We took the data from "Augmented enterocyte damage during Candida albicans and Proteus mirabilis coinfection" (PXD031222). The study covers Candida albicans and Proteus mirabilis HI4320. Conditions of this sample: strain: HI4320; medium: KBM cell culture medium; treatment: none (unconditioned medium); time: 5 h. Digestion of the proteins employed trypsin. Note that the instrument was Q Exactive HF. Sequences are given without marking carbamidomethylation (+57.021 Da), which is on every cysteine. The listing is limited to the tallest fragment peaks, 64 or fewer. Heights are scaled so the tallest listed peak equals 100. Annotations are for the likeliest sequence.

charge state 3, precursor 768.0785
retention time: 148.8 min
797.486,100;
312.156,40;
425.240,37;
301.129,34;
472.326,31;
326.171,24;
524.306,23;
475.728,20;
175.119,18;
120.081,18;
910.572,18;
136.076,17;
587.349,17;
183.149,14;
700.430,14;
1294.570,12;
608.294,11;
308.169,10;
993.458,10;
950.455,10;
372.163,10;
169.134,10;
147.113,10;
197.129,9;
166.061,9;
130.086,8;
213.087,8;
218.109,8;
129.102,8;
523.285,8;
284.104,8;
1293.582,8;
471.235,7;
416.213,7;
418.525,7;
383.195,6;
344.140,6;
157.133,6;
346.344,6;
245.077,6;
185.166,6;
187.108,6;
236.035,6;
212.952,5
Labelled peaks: 175.12 y1 +R, 472.33 y4 +IAL, 587.35 y5 +D, 700.43 y6 +L, 797.49 y7 +P, 910.57 y8 +L, 301.13 b2 +YH, 372.16 b3 +A, 471.24 b4 +V, 608.29 b5 +H, 950.46 b8 +IND, 475.73 b8(2+), 1293.58 b11 +VED, 245.08 int. ED, 308.17 int. HAV, 326.17 int. PLD, 425.24 int. DVLP, 136.08 immonium Y
Plausible peptides:
* YHAVHINDVEDVLPLDIALR (prob. 99%)
Modified residues: none
Calculated monoisotopic mass: 2301.2117 Da
Precursor mass error: +0.8 ppm
Intensity explained: 60%
Bond coverage: 12 of 19
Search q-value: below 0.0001
Neutral mass: 2301.214 Da